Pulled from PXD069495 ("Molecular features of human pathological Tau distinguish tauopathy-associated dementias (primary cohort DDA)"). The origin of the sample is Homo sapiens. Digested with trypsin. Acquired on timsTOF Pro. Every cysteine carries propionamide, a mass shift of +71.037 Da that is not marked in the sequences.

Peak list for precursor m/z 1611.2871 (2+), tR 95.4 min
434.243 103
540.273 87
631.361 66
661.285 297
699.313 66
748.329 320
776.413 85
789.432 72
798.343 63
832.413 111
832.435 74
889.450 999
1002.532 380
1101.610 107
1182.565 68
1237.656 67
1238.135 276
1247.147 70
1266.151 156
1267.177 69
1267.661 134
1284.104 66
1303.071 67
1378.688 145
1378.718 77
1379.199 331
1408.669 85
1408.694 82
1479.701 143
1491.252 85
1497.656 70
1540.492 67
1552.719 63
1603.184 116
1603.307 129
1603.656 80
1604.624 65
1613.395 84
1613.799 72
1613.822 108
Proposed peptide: (pyro)-QEPQPQGPPPAAGAVASYDYLVIGGGSGGLASAR
Confidence: very likely
Lower-ranked matches: none
Modified residues: cyclisation to pyroglutamate on the N-terminus
Monoisotopic mass: 3220.5789 Da
Precursor mass error: -6.0 ppm
Explained intensity: 47%
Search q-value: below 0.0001
From protein: Glutathione reductase, mitochondrial (GSR, P00390)
Location: 48-81
Peak identities: 434.24 [internal PPPAA], 631.36 [y7], 748.33 [b7], 832.44 [y10], 889.45 [y11], 1002.53 [y12], 1101.61 [y13], 1237.66 [y27++], 1266.15 [y28++], 1378.72 [y30++], 1408.69 [b15], 1479.70 [b16], 1491.25 [y32++]